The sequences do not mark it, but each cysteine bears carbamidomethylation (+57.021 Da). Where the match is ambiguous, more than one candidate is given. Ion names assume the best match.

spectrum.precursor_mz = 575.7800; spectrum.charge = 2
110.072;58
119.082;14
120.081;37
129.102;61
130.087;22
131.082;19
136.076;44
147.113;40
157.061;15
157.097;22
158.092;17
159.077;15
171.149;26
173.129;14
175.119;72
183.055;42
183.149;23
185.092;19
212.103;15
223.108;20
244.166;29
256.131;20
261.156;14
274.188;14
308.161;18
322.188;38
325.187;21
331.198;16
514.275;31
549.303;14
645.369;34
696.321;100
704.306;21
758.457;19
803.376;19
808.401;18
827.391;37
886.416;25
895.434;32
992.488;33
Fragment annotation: 147.113 -> y1 +K | 244.166 -> y2 +P | 331.198 -> y3 +S | 549.303 -> y5 +AF | 808.401 -> y7 +CV | 895.434 -> y8 +S | 992.488 -> y9 +P | 159.077 -> b2 +GT | 256.131 -> b3 +P | 129.102 -> y1-H2O | 130.087 -> y1-NH3 | 131.082 -> a2 | 120.081 -> immonium F
Best candidate: GTPSCVAFSPK (99%)
Modifications: only the fixed ones
Calculated mass: 1149.5488 Da
Precursor mass error: -3.0 ppm
Explained intensity: 31%
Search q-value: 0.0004

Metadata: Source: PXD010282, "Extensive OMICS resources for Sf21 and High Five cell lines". Organisms in this study: Spodoptera frugiperda and Trichoplusia ni. Digestion enzyme: trypsin. Peaks come from MaxQuant's processed lists, in which most multiply charged fragments are given as 1+.